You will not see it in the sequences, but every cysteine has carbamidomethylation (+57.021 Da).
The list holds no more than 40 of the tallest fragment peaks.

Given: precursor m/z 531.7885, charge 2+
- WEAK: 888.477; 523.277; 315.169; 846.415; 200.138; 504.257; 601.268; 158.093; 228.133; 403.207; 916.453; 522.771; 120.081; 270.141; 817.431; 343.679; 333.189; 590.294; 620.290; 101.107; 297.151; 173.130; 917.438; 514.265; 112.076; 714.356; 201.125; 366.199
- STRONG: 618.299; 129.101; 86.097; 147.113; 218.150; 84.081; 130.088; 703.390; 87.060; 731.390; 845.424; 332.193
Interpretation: (+42.01)-RGFTNINAK (favoured)
Precursor neutral mass: 1061.562 Da
Labelled peaks: 618.299 = b5, 129.101 = y1-H2O, 86.097 = Imm-L/I, 147.113 = y1, 218.150 = y2, 84.081 = Imm-K-NH3, 130.088 = y1-NH3, 703.390 = a6, 731.390 = b6, 845.424 = b7, 332.193 = y3, 523.277 = precursor-NH3^2, 315.169 = y3-NH3, 200.138 = y2-H2O, 504.257 = b4, 601.268 = b5-NH3, 228.133 = internal NI, 403.207 = b3, 916.453 = b8, 120.081 = Imm-F, 817.431 = a7, 101.107 = Imm-K, 714.356 = b6-NH3, 201.125 = y2-NH3, 366.199 = b6^2

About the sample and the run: The biological material was derived from Streptococcus pneumoniae TIGR4. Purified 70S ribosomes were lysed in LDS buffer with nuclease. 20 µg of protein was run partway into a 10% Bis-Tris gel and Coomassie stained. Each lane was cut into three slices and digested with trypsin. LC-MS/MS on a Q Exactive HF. The sample: strain: TIGR4; material: purified 70S ribosome; genotype: wild type; extract: in-gel trypsin digest, three gel slices. Digestion: trypsin. The mass spectrometer used for acquisition was Q Exactive HF.